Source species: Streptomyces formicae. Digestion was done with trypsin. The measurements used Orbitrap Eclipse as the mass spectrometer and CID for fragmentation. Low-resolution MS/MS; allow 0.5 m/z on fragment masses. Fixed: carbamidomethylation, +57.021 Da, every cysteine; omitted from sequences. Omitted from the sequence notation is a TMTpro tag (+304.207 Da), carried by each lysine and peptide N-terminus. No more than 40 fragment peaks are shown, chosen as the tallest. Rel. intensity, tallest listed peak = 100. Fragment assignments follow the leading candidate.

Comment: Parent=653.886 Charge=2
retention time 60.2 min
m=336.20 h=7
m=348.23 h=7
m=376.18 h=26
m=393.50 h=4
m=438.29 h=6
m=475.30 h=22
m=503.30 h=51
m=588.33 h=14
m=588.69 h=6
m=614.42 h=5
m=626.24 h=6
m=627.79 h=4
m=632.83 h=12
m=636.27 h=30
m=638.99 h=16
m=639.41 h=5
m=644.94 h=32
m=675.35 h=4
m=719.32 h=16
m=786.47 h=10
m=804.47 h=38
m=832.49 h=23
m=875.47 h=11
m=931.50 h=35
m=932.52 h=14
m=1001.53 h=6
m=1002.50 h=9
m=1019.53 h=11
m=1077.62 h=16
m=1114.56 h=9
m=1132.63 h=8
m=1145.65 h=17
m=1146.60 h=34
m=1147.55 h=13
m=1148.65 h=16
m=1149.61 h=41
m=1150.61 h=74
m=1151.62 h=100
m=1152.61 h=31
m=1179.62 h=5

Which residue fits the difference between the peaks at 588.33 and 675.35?
The interval measures 87.02 and matches serine (S), residue mass 87.03.

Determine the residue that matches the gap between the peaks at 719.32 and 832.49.
A difference of 113.17 is observed; it matches leucine or isoleucine (L/I), residue mass 113.08.

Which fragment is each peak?
348.23: a1, 376.18: b1, 475.30: b2, 503.30: y5, 588.33: b3, 614.42: y6-H2O, 644.94: p-H2O++, 675.35: b4, 719.32: y7, 786.47: b5-H2O, 804.47: b5, 832.49: y8, 875.47: b6, 931.50: y9, 932.52: b7, 1001.53: b8-H2O, 1019.53: b8, 1114.56: b9-H2O, 1132.63: b9

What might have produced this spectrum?
AVISEAGSLR
Assignment confidence: 0.99
Next best: none found

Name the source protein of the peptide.
Isocitrate dehydrogenase [NADP] (J4032_23620, A0ABY3WN71), residues 188 to 197; it is shared, with other genes numbering 1.

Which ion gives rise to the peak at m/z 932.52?
The peak at m/z 932.52 comes from b7, that is, the first 7 residues (AVISEAG), charge 1+.

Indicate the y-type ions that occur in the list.
y5, y7, y8 and y9.